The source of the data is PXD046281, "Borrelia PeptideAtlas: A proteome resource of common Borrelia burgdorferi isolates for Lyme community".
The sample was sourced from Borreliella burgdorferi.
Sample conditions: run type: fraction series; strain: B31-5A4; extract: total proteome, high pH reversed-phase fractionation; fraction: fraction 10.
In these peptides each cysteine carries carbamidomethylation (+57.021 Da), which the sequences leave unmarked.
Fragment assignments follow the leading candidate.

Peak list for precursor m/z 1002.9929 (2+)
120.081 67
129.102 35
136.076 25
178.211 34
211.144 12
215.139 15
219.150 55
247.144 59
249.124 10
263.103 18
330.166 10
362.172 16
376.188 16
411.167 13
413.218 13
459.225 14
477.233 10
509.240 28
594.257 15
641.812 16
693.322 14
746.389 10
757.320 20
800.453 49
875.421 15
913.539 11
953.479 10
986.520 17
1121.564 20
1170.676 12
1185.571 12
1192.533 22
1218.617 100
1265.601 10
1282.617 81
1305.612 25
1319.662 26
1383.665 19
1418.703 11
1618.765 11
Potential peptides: unidentified
Neutral mass: 2003.971 Da